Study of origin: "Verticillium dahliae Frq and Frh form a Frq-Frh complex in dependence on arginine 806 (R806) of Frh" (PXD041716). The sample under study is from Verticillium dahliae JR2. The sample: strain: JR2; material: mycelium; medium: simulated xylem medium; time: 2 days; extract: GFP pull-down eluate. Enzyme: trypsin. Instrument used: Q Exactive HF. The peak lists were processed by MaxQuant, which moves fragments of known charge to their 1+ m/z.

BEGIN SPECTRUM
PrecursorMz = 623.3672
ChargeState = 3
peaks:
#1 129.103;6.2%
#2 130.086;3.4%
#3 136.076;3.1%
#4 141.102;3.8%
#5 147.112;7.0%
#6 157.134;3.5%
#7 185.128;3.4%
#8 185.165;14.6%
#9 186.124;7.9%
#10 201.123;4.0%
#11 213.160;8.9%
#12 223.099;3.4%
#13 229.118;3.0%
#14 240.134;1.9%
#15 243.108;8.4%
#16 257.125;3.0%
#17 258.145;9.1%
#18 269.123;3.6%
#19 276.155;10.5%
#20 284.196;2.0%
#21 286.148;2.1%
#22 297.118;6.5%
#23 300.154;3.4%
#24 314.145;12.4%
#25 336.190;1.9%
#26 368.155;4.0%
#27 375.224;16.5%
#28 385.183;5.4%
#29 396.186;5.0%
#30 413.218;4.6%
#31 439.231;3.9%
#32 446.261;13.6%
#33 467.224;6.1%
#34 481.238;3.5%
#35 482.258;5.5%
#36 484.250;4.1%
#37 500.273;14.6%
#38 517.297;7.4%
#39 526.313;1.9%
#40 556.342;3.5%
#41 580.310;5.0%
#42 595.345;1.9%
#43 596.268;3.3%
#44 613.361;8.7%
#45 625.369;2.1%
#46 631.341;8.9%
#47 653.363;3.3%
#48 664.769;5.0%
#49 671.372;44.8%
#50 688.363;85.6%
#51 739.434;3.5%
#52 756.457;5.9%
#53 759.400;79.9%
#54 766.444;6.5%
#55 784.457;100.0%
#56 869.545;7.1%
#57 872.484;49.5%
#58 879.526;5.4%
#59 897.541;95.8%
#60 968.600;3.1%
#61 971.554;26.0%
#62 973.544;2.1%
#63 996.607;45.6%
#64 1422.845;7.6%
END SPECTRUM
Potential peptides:
1. [Carbamidomethyl]-KVSLADLIVLAGNAAVEK	likely, 80%
2. K[Carbamidomethyl]VSLADLIVLAGNAAVEK	long shot, 10%
Source protein: Catalase-peroxidase (katG, A0A2J8CR15)
Location: 547-564
Organism: Verticillium dahliae
Precursor neutral mass: 1867.080 Da
Assigned peaks for the leading candidate:
129.103: y1-H2O
130.086: y1-NH3
147.112: y1
157.134: LA-CO internal
185.128: LA internal
185.165: IV-CO internal
186.124: b1
201.123: SL internal
213.160: IV internal
229.118: DL internal
243.108: AGN internal
257.125: NAA internal
258.145: y2-H2O
276.155: y2
284.196: VLA internal
300.154: LAD internal
314.145: AGNA internal
336.190: b6++
375.224: y3
446.261: y4
500.273: y5-NH3
517.297: y5
556.342: b5
631.341: y6
653.363: b6-H2O
671.372: b6
688.363: y7
756.457: a7
759.400: y8
766.444: b7-H2O
784.457: b7
869.545: a8
872.484: y9
879.526: b8-H2O
897.541: b8
971.554: y10
996.607: b9
1422.845: b14